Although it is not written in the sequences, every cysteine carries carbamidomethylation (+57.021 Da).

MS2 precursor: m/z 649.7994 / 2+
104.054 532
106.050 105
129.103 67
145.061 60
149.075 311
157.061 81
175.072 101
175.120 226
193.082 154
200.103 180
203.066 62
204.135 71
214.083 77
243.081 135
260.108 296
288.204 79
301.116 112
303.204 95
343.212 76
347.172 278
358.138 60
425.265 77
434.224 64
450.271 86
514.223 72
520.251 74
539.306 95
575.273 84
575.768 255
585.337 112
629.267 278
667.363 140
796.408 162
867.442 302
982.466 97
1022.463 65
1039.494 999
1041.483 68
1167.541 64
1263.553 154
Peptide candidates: {"MQGDAEQNHLR": "near certain, 99%"}
PTMs: none
Calculated monoisotopic mass: 1297.5833 Da
Precursor mass error: +0.7 ppm
Matched intensity: 60%
Cleavages seen: 10 of 10
Organism: Enterobacter cloacae
Order not shown by the fragments: none
What each peak is: 104.054 [immonium M], 175.120 [y1], 243.081 [b2-NH3], 260.108 [b2], 288.204 [y2], 301.116 [int QGD], 425.265 [y3], 434.224 [y7²⁺], 520.251 [y9²⁺], 539.306 [y4], 575.273 [y10-H2O²⁺], 575.768 [y10-NH3²⁺], 667.363 [y5], 796.408 [y6], 867.442 [y7], 982.466 [y8], 1022.463 [y9-NH3], 1039.494 [y9], 1167.541 [y10]

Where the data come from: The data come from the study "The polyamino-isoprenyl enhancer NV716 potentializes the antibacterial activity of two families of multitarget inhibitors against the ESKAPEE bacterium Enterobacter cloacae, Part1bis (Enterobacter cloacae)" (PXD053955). The material is from Enterobacter cloacae. The sample: strain: ATCC 23355; material: cell lysate; extract: streptavidin enrichment of click-labelled proteins. Digestion protease: trypsin. The instrument in this experiment was Q Exactive Plus. Charge deconvolution was applied to those fragments whose charge was readable.